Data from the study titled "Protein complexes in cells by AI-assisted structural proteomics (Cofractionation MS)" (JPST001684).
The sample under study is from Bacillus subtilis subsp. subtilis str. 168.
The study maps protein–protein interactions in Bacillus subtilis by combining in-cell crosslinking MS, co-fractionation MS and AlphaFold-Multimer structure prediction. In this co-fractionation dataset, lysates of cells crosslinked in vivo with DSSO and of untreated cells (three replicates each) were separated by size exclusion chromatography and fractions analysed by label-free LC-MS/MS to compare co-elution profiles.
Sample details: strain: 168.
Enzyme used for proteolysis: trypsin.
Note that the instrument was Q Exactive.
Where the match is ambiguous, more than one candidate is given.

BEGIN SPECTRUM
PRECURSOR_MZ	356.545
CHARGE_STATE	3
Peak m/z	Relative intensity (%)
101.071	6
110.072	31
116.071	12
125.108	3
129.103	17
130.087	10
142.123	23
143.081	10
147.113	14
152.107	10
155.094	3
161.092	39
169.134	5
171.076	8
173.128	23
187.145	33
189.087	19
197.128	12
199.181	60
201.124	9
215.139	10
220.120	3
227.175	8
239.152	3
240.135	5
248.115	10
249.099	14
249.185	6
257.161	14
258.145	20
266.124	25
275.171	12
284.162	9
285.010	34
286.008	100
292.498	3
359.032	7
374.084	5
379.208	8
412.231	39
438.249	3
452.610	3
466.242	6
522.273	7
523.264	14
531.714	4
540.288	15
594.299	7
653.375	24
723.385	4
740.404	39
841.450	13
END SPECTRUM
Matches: {"ILTSLQHQK": "99%"}
Molecular formula: C47H82N14O14
Explained intensity: 43%
Species: Bacillus subtilis
Observed mass: 1066.613 Da
Residues the ladder does not order: none
Peak assignments: 101.071 -> Q immonium | 110.072 -> H immonium | 129.103 -> y1-H2O+ | 130.087 -> y1-NH3+ | 147.113 -> y1+ | 199.181 -> a2+ | 227.175 -> b2+ | 257.161 -> y2-H2O+ | 258.145 -> y2-NH3+ | 275.171 -> y2+ | 379.208 -> LQH internal | 412.231 -> y3+ | 466.242 -> SLQH internal | 523.264 -> y4-NH3+ | 540.288 -> y4+ | 653.375 -> y5+ | 723.385 -> y6-NH3+ | 740.404 -> y6+ | 841.450 -> y7+